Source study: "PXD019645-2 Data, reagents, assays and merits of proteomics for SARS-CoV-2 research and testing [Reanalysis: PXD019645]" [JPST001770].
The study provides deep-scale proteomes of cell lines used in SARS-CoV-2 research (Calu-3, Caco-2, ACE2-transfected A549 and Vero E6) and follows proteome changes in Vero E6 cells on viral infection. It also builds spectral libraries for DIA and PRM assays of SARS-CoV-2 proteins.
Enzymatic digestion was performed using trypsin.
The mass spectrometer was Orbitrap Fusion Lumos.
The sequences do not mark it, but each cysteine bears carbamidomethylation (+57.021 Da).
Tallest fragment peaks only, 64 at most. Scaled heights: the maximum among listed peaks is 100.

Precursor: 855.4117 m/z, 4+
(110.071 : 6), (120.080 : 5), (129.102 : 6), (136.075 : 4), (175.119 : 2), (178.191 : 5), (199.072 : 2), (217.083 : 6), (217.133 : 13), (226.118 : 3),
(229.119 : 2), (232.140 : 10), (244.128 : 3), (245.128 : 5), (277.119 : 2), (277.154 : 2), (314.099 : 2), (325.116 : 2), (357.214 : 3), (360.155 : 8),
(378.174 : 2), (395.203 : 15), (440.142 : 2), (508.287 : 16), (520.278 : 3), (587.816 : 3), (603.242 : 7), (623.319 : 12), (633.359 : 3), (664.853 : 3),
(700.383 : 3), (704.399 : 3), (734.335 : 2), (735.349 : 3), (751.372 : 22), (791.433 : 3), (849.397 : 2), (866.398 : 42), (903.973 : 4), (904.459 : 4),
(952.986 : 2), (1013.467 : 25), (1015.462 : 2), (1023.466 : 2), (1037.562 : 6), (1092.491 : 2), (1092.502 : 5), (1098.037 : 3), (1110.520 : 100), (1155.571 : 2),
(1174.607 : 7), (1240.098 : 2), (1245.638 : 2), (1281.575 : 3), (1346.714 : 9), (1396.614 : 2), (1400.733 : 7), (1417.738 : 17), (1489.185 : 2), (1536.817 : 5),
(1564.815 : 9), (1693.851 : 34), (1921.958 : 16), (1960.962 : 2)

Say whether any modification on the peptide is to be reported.
No modifications to list.

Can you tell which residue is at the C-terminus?
R (arginine).

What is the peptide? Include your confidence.
KDLYLASVFHATAFELDTDGNPFDQDIYGR
Est. probability: 0.99

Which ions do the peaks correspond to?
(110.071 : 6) imm. H, (120.080 : 5) imm. F, (129.102 : 6) ?, (136.075 : 4) imm. Y, (175.119 : 2) y1, (178.191 : 5) ?, (199.072 : 2) int(DT-H2O), (217.083 : 6) int(DT), (217.133 : 13) int(PF-CO), (226.118 : 3) b2-H2O,
(229.119 : 2) int(DL), (232.140 : 10) y2, (244.128 : 3) b2, (245.128 : 5) int(PF), (277.119 : 2) int(FE), (277.154 : 2) int(LY), (314.099 : 2) ?, (325.116 : 2) ?, (357.214 : 3) b3, (360.155 : 8) int(PFD),
(378.174 : 2) y3-NH3, (395.203 : 15) y3, (440.142 : 2) ?, (508.287 : 16) y4, (520.278 : 3) b4, (587.816 : 3) b10^2, (603.242 : 7) int(PFDQD), (623.319 : 12) y5, (633.359 : 3) b5, (664.853 : 3) b12-H2O^2,
(700.383 : 3) ?, (704.399 : 3) b6, (734.335 : 2) y6-NH3, (735.349 : 3) ?, (751.372 : 22) y6, (791.433 : 3) b7, (849.397 : 2) ?, (866.398 : 42) y7, (903.973 : 4) b16^2, (904.459 : 4) ?,
(952.986 : 2) b17-NH3^2, (1013.467 : 25) y8, (1015.462 : 2) ?, (1023.466 : 2) ?, (1037.562 : 6) b9, (1092.491 : 2) ?, (1092.502 : 5) y9-H2O, (1098.037 : 3) b20^2, (1110.520 : 100) y9, (1155.571 : 2) ?,
(1174.607 : 7) b10, (1240.098 : 2) ?, (1245.638 : 2) ?, (1281.575 : 3) y11, (1346.714 : 9) b12, (1396.614 : 2) y12, (1400.733 : 7) b13-NH3, (1417.738 : 17) b13, (1489.185 : 2) ?, (1536.817 : 5) a14,
(1564.815 : 9) b14, (1693.851 : 34) b15, (1921.958 : 16) b17, (1960.962 : 2) ?

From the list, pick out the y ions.
y1, y2, y3, y4, y5, y6, y7, y8, y9, y11 and y12.

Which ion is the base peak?
It is y9 at m/z 1110.520: the last 9 residues (PFDQDIYGR), charge 1+.